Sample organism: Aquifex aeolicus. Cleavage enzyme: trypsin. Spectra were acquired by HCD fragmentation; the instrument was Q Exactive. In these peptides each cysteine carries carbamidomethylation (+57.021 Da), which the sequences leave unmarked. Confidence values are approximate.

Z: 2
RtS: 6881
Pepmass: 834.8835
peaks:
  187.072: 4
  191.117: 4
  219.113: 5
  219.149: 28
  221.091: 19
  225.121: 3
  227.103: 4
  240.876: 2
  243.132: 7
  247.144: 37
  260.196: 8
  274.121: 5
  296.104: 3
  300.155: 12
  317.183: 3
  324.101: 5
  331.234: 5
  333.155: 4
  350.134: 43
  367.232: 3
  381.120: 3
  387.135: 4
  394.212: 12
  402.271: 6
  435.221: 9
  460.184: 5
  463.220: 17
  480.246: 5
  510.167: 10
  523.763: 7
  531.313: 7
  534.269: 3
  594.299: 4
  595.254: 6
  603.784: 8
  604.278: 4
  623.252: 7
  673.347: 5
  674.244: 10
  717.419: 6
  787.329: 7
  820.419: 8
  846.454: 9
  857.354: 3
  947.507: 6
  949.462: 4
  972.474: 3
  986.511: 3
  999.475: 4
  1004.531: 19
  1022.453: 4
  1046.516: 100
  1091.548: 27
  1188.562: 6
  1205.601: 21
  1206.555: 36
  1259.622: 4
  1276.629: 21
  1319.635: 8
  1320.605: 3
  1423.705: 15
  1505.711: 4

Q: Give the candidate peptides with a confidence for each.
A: YGELCPECTADLLK (near certain)

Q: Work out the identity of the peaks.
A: 187.072 int(GE) | 221.091 b2 | 227.103 int(PE) | 243.132 int(EL) | 260.196 y2 | 274.121 int(LC) | 300.155 int(GEL) | 350.134 b3 | 387.135 int(CPE) | 435.221 a4 | 460.184 int(GELC) | 463.220 b4 | 523.763 y9^2 | 595.254 y10-17^2 | 603.784 y10^2 | 623.252 b5 | 674.244 int(PECTAD) | 820.419 y7 | 949.462 y8 | 1046.516 y9 | 1188.562 y10-18 | 1206.555 y10 | 1319.635 y11 | 1505.711 y13
Another precursor seems to contribute: VFFANSGTESVEAAIK [z=2] - 247.144 b2 | 331.234 y3 | 394.212 b3 | 402.271 y4 | 531.313 y5 | 846.454 y8 | 947.507 y9 | 1004.531 y10 | 1205.601 y12 | 1423.705 y14